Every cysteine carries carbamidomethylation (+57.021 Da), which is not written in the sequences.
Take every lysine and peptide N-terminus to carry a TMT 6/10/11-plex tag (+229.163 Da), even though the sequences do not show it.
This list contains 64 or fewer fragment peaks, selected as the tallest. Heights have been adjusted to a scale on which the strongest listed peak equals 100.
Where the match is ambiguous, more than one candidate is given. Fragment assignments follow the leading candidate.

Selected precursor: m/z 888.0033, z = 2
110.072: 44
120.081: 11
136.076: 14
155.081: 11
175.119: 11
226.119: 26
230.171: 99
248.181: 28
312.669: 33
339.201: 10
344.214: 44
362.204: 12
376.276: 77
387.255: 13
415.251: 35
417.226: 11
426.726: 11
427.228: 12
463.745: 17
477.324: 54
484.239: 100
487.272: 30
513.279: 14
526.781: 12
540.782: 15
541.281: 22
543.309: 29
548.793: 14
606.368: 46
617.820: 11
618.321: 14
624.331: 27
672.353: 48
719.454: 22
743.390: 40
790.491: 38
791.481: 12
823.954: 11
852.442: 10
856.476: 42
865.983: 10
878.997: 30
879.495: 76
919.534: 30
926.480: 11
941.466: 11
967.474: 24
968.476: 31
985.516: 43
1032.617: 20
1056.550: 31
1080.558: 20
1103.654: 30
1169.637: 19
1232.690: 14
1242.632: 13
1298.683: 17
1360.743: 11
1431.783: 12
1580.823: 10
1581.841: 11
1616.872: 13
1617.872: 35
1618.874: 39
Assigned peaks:
230.171 cleaved tag
376.276 y1
879.495 precursor-NH3++
477.324 y2
672.353 b4
606.368 y3
344.214 b1
985.516 b7
856.476 b6
743.390 b5
790.491 y5
415.251 b2
1056.550 b8
919.534 y6
878.997 precursor-H2O++
1103.654 y8
543.309 b3
719.454 y4
1032.617 y7
1169.637 b9
1298.683 b10
1232.690 y9
387.255 a2
1431.783 y11
1360.743 y10
Putative peptide: NAQEALEAIETK
Reliability: very strong
PTMs: only the fixed ones; Elemental formula: C71[13C]8H133N17[15N]2O26; Explained intensity: 54%; Bonds covered: 11 of 11; Neutral mass: 1773.992 Da; Residues the ladder does not order: none

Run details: This sample is of Rattus norvegicus origin. Protease: trypsin. The measurements used Q Exactive HF as the mass spectrometer and HCD for fragmentation.